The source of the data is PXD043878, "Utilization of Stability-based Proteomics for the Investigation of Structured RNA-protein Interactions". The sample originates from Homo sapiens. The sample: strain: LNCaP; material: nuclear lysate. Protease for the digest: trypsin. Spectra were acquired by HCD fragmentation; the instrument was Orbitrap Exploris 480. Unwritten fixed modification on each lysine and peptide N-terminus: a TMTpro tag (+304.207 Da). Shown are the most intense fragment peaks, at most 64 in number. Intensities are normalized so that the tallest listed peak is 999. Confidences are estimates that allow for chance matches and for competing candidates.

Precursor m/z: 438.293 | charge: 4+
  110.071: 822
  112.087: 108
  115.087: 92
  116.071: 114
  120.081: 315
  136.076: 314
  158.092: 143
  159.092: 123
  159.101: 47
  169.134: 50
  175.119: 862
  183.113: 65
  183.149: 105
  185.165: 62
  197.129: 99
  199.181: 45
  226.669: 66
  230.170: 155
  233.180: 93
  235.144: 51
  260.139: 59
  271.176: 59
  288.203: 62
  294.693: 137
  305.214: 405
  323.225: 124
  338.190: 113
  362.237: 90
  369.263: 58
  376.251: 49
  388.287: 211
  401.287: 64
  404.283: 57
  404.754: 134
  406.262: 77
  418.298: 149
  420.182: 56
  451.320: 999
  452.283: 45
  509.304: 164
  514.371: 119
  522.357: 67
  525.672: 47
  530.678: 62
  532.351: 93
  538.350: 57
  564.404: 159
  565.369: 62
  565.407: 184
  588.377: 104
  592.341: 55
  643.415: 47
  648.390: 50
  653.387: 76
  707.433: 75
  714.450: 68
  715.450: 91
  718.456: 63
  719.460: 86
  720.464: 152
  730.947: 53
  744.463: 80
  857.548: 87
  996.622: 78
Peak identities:
- y1, 175.12
- y2, 288.20
- y3, 401.29
- y4, 514.37
- y5, 643.42
- y6, 744.46
- y7, 857.55
- b1(2+), 369.26
- y1-17, 158.09
- y2-17, 271.18
- y8-17, 996.62
- R-17 immonium, 112.09
- cleaved tag, 305.21
Peptide: KRLTELLLR
Assignment confidence: 99%
Bonds covered: 8 of 8
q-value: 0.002
Organism: Homo sapiens
Observed mass: 1749.143 Da
Residues whose order the peaks leave open: none